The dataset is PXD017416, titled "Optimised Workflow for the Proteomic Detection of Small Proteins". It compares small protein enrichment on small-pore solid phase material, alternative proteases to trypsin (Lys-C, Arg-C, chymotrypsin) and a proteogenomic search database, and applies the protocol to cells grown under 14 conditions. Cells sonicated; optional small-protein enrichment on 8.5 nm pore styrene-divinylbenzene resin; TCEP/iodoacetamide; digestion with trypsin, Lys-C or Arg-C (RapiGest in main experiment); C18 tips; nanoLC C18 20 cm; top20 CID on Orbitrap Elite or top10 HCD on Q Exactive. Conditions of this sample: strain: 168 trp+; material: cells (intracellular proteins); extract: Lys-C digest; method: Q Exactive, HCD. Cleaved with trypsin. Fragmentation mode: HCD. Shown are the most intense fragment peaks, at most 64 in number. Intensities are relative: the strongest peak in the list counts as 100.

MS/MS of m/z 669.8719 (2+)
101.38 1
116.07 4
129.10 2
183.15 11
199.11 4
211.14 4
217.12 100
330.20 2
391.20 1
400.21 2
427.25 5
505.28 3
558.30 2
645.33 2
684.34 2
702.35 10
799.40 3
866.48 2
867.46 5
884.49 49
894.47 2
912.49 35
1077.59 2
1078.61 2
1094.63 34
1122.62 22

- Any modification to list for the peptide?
  No, none to report.

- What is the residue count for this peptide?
  14 residues in total.

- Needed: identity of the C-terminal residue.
  Threonine [T].

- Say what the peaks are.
  217.12 (y2) | 884.49 (a10) | 912.49 (b10) | 1094.63 (a12) | 1122.62 (b12) | 183.15 (internal-PI-CO) | 702.35 (b8) | 427.25 (y4) | 211.14 (internal-PI) | 199.11 (y2-H2O) | 799.40 (b9) | 505.28 (b11²⁺) | 894.47 (b10-H2O) | 400.21 (b9²⁺) | 684.34 (b8-H2O) | 645.33 (b7) | 1077.59 (y12-H2O) | 330.20 (y3) | 558.30 (b6) | 391.20 (b9-H2O²⁺)

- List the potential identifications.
  RSGASVSGPIPLPT
Match confidence: firm

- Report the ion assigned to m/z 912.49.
  Peak m/z 912.49 -> b10: the first 10 residues (RSGASVSGPI), charge 1+.

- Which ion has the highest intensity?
  m/z 217.12 = y2; the last 2 residues (PT), charge 1+.

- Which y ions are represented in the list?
  y2, y3 and y4.